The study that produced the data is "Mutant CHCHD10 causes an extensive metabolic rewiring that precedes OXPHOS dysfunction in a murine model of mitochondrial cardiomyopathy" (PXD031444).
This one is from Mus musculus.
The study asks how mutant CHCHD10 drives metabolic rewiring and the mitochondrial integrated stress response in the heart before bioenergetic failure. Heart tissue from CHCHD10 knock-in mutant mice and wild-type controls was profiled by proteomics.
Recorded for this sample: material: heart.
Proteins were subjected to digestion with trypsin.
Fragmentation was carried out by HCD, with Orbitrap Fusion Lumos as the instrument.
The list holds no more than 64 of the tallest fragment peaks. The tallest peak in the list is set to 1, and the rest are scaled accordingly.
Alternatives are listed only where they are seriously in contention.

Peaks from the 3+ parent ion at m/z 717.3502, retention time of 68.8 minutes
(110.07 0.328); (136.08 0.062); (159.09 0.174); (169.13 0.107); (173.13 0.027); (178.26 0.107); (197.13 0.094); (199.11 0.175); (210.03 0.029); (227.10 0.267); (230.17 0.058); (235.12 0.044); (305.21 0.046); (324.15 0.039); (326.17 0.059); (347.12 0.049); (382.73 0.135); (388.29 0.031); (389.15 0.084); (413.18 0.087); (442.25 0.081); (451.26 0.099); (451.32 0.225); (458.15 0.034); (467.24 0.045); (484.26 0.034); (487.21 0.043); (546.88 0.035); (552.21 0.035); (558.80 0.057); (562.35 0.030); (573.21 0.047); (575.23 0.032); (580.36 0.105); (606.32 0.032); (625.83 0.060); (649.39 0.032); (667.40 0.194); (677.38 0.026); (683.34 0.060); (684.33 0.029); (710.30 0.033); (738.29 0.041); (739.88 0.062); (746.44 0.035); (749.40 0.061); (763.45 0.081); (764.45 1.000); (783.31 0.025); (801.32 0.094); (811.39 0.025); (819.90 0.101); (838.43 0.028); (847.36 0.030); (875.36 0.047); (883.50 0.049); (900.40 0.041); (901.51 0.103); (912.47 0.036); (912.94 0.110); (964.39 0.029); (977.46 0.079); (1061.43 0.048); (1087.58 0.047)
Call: VPEWC[Carbamidomethyl]LDYWHPSEK[TMTpro]
Match probability: 99%
Mods: carbamidomethylation on C5 and a TMTpro tag on K14; Precursor mass error: +1.1 ppm; Intensity explained: 82%; Source protein: NADH dehydrogenase [ubiquinone] 1 beta subcomplex subunit 9 (Ndufb9, Q9CQJ8); Residues: 99-112; Residues the ladder does not order: none
Matched peaks: imm(H) at 110.07; imm(Y) at 136.08; imm(W) at 159.09; a2 at 169.13; b2 at 197.13; int(PE-CO) at 199.11; int(PE) at 227.10; int(HP) at 235.12; whole tag at 305.21; int(WH) at 324.15; b3 at 326.17; int(WC[Carbamidomethyl]) at 347.12; y4++ at 382.73; int(C[Carbamidomethyl]LD) at 389.15; int(PEW) at 413.18; y5-H2O++ at 442.25; y5++ at 451.26; y1 at 451.32; int(YWH) at 487.21; int(C[Carbamidomethyl]LDY) at 552.21; y2-H2O at 562.35; int(PEWC[Carbamidomethyl]) at 573.21; int(WC[Carbamidomethyl]LD) at 575.23; y2 at 580.36; y7++ at 625.83; y3-H2O at 649.39; y3 at 667.40; y8++ at 683.34; y13+++ at 684.33; y9++ at 739.88; y4-H2O at 746.44; y4 at 764.45; int(PEWC[Carbamidomethyl]LD) at 801.32; y10-NH3++ at 811.39; y10++ at 819.90; y5-H2O at 883.50; b7 at 900.40; y5 at 901.51; y11++ at 912.94; y12++ at 977.46; y6 at 1087.58